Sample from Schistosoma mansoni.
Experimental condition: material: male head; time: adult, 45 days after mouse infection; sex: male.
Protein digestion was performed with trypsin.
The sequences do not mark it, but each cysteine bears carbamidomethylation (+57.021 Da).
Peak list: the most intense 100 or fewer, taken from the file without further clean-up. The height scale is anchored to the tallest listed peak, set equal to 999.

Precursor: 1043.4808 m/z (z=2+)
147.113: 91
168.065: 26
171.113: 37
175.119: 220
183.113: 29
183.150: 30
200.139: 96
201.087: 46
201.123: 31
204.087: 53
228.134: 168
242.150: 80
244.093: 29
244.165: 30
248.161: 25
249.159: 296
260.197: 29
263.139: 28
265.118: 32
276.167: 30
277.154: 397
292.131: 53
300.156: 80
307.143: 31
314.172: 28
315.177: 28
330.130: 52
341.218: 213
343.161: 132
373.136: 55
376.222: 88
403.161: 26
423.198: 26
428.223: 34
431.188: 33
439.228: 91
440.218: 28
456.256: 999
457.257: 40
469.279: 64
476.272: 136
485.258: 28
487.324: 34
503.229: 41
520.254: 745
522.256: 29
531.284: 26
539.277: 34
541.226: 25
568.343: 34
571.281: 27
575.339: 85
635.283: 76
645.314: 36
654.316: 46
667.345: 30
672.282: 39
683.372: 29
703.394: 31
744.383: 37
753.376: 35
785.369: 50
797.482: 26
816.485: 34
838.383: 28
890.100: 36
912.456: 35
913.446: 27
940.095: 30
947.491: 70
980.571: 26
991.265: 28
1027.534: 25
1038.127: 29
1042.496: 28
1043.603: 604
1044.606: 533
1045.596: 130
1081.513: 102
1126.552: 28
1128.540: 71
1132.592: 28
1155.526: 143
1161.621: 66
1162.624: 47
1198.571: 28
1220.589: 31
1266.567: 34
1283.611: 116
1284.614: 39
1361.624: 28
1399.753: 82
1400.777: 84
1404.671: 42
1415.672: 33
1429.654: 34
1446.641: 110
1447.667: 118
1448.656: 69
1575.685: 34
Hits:
- LYVAEYQNENNLDPM(+15.99)TR | highly likely, 90%
Chemical formula: C89H136N24O32S
Precursor mass error: -0.1 ppm
Bond coverage: 7 of 16
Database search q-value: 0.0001
Protein: RNA helicase (A0A3Q0KVF3)
Residues: 412-428
Precursor neutral mass: 2084.947 Da
Stretches of unproven order: L1-Y2, A4-L12
Peak annotations: y1 175.119, y2 276.167, y3 423.198, y4 520.254, y5 635.283, b2 277.154, b3 376.222, y4-CH4SO 456.256, y4-NH3 503.229, y5-CH4SO 571.281, y8-CH4SO 912.456, a2 249.159, int(VAE) 300.156, int(NLD) 343.161, y4-CH4SO iso1 457.257